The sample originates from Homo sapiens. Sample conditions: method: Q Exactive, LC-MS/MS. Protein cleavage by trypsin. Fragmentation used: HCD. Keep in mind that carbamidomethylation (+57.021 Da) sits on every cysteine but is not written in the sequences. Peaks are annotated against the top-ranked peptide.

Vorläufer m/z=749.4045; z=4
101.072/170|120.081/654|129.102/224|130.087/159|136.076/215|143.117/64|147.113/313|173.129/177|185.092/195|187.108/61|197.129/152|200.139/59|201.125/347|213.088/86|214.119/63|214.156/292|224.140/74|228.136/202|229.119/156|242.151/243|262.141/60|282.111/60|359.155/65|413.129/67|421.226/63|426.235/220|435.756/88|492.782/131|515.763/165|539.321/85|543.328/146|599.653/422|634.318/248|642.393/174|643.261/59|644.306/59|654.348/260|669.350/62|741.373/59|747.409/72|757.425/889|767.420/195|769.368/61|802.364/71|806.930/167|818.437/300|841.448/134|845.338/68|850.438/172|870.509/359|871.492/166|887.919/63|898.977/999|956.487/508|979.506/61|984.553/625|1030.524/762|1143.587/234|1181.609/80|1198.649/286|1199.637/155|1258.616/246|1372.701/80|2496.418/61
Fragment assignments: 147.113 = y1 +K, 262.141 = y2 +D, 634.318 = y5 +SER, 747.409 = y6 +L, 818.437 = y7 +A, 1030.524 = y9 +PD, 515.763 = y9(2+), 1143.587 = y10 +I, 1258.616 = y11 +D, 806.930 = y14(2+) +LQI, 850.438 = y15(2+) +S, 898.977 = y16(2+) +P, 599.653 = y16(3+), 956.487 = y17(2+) +D, 543.328 = b5, 642.393 = b6 +V, 757.425 = b7 +D, 870.509 = b8 +L, 435.756 = b8(2+), 984.553 = b9 +N, 492.782 = b9(2+), 1198.649 = b11 +VD, 129.102 = y1-18, 130.087 = y1-17, 741.373 = y13-18(2+), 841.448 = y15-18(2+), 1181.609 = b11-17, 173.129 = internal SL-28, 185.092 = internal PS, 187.108 = internal SV, 200.139 = internal LN-28, 201.125 = internal SL, 213.088 = internal DP, 214.119 = internal NV, 214.156 = internal LQ-28, 228.136 = internal LN, 229.119 = internal DL, 242.151 = internal LQ, 426.235 = internal PSLQ, 539.321 = internal PSLQI, 654.348 = internal PSLQID, 101.072 = imm Q
Putative IDs:
1. LRSVSVDLNVDPSLQIDIPDALSERDK - 99%
Modified residues: none | Error: +7.3 ppm | Intensity explained: 81% | Protein's organism: Homo sapiens | Precursor neutral mass: 2993.589 Da